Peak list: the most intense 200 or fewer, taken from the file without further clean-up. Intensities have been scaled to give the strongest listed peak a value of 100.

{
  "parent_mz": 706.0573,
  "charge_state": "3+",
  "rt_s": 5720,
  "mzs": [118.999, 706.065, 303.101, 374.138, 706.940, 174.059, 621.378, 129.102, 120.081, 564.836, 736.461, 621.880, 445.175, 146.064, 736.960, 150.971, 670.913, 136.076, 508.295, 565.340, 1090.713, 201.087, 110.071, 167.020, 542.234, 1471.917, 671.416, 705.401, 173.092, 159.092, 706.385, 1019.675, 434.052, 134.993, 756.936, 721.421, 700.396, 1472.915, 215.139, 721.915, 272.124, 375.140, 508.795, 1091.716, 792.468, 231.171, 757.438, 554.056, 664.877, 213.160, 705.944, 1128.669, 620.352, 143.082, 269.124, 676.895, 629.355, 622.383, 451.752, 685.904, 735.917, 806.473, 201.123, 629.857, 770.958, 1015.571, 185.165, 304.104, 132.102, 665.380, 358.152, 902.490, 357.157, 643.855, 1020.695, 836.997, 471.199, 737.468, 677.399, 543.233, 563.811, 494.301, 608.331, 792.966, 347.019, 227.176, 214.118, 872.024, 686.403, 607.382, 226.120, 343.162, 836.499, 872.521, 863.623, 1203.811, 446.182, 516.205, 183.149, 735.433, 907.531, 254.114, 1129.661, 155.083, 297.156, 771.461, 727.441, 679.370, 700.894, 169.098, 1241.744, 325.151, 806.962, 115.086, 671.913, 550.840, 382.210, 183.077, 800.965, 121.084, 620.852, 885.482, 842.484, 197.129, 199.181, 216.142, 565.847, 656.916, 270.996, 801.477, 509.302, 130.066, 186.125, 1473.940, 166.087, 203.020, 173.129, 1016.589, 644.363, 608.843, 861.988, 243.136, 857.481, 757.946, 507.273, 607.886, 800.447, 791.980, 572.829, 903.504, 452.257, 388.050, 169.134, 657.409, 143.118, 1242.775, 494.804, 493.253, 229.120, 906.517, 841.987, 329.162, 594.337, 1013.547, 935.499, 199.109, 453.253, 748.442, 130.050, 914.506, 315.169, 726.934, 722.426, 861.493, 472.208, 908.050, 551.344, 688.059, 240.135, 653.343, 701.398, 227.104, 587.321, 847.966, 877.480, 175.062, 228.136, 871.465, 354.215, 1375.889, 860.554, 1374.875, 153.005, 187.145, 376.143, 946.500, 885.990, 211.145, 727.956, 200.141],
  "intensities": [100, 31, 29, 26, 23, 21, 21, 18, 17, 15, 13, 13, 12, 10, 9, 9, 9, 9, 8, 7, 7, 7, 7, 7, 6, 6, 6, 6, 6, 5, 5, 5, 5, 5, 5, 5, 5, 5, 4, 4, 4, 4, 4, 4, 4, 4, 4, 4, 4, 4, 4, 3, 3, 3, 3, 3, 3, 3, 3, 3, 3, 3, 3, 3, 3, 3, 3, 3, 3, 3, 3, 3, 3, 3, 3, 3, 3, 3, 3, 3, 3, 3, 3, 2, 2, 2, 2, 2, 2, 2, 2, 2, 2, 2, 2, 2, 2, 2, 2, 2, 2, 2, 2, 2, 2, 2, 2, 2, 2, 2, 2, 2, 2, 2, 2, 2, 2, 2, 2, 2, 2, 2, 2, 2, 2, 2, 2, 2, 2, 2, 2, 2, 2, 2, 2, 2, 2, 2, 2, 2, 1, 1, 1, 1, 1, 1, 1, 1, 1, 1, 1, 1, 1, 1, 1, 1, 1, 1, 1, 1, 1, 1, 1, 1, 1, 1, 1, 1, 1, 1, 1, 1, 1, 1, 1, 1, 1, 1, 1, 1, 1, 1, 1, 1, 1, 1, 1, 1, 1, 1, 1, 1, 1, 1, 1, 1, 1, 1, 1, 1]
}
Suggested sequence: [Acetyl]-MEAAAEPGNLAGVRHIILVL
Estimated probability: 0.99
Modified residues: acetylation on the N-terminus
Elemental formula: C94H158N26O27S
Matched intensity: 26%
Source protein: Cytosolic Fe-S cluster assembly factor NUBP2 (NUBP2, Q9Y5Y2)
Location: 1-20
Protein's organism: Homo sapiens
Precursor neutral mass: 2115.150 Da
Residues the ladder does not order: A5-E6, G8-L10, G12-L18
Fragment assignments: b2 303.10; b3 374.14; b1 174.06; y14^2 736.46; b4 445.18; a1 146.06; y14^2+i 736.96; y10 1090.71; H immonium 110.07; y14 1471.92; y9 1019.68; y14+i 1472.92; internal EAA 272.12; b3+i 375.14; y10+i 1091.72; y15-NH3^2 792.47; y2 231.17; y2-H2O 213.16; internal PGN 269.12; b2+i 304.10; y1 132.10; y16^2+i 837.00; y15-NH3^2+i 792.97; internal AAA 214.12; y17^2 872.02; internal EAAA 343.16; y16^2 836.50; y17^2+i 872.52; b4+i 446.18; y18^2 907.53; internal EAA-H2O 254.11; internal PGNL 382.21; y15-H2O^2 791.98; b1+i 175.06; internal AGV 228.14; y13+i 1375.89; y13 1374.88; b3+2i 376.14; y14-NH3^2 727.96

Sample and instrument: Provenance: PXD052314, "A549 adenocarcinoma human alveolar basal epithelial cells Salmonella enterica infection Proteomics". The study covers Escherichia coli and Homo sapiens. Sample conditions: strain: A549; material: cells. Proteolytic digestion was not part of the sample preparation. Spectra from Orbitrap Exploris 480, fragmentation method HCD.